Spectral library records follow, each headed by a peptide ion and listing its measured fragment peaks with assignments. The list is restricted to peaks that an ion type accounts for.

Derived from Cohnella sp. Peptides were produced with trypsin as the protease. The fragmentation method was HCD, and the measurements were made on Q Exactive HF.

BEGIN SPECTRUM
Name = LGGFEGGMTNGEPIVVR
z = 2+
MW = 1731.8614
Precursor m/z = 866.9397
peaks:
MZ: 102.0555 rel_int: 7 assignment: imm. E
MZ: 120.0810 rel_int: 61 assignment: imm. F
MZ: 171.1133 rel_int: 16 assignment: b2+
MZ: 175.1191 rel_int: 39 assignment: y1+
MZ: 177.1028 rel_int: 14 assignment: int(GF-CO)
MZ: 205.0974 rel_int: 12 assignment: int(GF)
MZ: 228.1352 rel_int: 24 assignment: b3+
MZ: 274.1884 rel_int: 30 assignment: y2+
MZ: 277.1185 rel_int: 14 assignment: int(FE)
MZ: 334.1385 rel_int: 10 assignment: int(GFE)
MZ: 373.2570 rel_int: 18 assignment: y3+
MZ: 391.1617 rel_int: 18 assignment: int(GGFE)
MZ: 504.2464 rel_int: 14 assignment: b5+
MZ: 583.3937 rel_int: 100 assignment: y5+
MZ: 606.8094 rel_int: 8 assignment: y12-NH3++
MZ: 731.3242 rel_int: 9 assignment: b8-H2O+
MZ: 749.3317 rel_int: 9 assignment: b8+
MZ: 769.4556 rel_int: 41 assignment: y7+
MZ: 857.9314 rel_int: 27 assignment: precursor-H2O++
MZ: 858.4324 rel_int: 37 assignment: precursor-NH3++
MZ: 883.5037 rel_int: 43 assignment: y8+
MZ: 984.5515 rel_int: 95 assignment: y9+
MZ: 1115.5834 rel_int: 22 assignment: y10+
MZ: 1150.4867 rel_int: 10 assignment: b12+
MZ: 1172.6079 rel_int: 39 assignment: y11+
MZ: 1229.6346 rel_int: 100 assignment: y12+
END SPECTRUM
Match confidence: high, 99%

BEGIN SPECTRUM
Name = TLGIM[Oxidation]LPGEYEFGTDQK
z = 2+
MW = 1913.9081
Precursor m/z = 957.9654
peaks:
MZ: 101.0716 rel_int: 5 assignment: imm. Q
MZ: 102.0559 rel_int: 6 assignment: imm. E
MZ: 120.0815 rel_int: 10 assignment: imm. F
MZ: 129.1025 rel_int: 15 assignment: y1-H2O+
MZ: 130.0871 rel_int: 7 assignment: y1-NH3+
MZ: 136.0761 rel_int: 22 assignment: imm. Y
MZ: 147.1133 rel_int: 12 assignment: y1+
MZ: 171.1136 rel_int: 6 assignment: int(LG)
MZ: 187.1444 rel_int: 17 assignment: a2+
MZ: 197.1291 rel_int: 6 assignment: b2-H2O+
MZ: 215.1394 rel_int: 14 assignment: b2+
MZ: 233.1324 rel_int: 9 assignment: int(IM[Oxidation]-CO)
MZ: 261.1274 rel_int: 13 assignment: int(IM[Oxidation])
MZ: 272.1608 rel_int: 28 assignment: b3+
MZ: 275.1730 rel_int: 6 assignment: y2+
MZ: 318.1489 rel_int: 32 assignment: int(GIM[Oxidation])
MZ: 357.2528 rel_int: 11 assignment: a4+
MZ: 385.2454 rel_int: 10 assignment: b4+
MZ: 431.2339 rel_int: 9 assignment: int(LGIM[Oxidation])
MZ: 514.2706 rel_int: 18 assignment: b5-H2O+
MZ: 532.2847 rel_int: 16 assignment: b5+
MZ: 548.2686 rel_int: 13 assignment: y5+
MZ: 581.3658 rel_int: 7 assignment: b6-CH4SO+
MZ: 617.3719 rel_int: 10 assignment: a6+
MZ: 627.3544 rel_int: 15 assignment: b6-H2O+
MZ: 635.7861 rel_int: 10 assignment: y11++
MZ: 645.3657 rel_int: 8 assignment: b6+
MZ: 695.3383 rel_int: 13 assignment: y6+
MZ: 824.3799 rel_int: 8 assignment: y7+
MZ: 948.9595 rel_int: 5 assignment: precursor-H2O++
MZ: 949.4569 rel_int: 8 assignment: precursor-NH3++
MZ: 987.4392 rel_int: 9 assignment: y8+
MZ: 1173.5071 rel_int: 8 assignment: y10+
MZ: 1270.5614 rel_int: 100 assignment: y11+
MZ: 1383.6399 rel_int: 15 assignment: y12+
END SPECTRUM
Match confidence: high, 99%

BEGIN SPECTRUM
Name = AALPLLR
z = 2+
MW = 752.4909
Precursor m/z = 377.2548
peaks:
MZ: 115.0870 rel_int: 14 assignment: a2+
MZ: 143.0820 rel_int: 18 assignment: b2+
MZ: 175.1194 rel_int: 15 assignment: y1+
MZ: 183.1499 rel_int: 5 assignment: int(LP-CO)
MZ: 211.1444 rel_int: 14 assignment: int(LP)
MZ: 249.6739 rel_int: 41 assignment: y4++
MZ: 256.1675 rel_int: 3 assignment: b3+
MZ: 271.1785 rel_int: 4 assignment: y2-NH3+
MZ: 288.2036 rel_int: 11 assignment: y2+
MZ: 306.2128 rel_int: 4 assignment: y5++
MZ: 401.2881 rel_int: 8 assignment: y3+
MZ: 481.3152 rel_int: 4 assignment: y4-NH3+
MZ: 498.3407 rel_int: 100 assignment: y4+
MZ: 611.4256 rel_int: 15 assignment: y5+
MZ: 682.4668 rel_int: 4 assignment: y6+
END SPECTRUM
Match confidence: fairly high, 90%
Not ruled out: AALPILR (very low, 5%)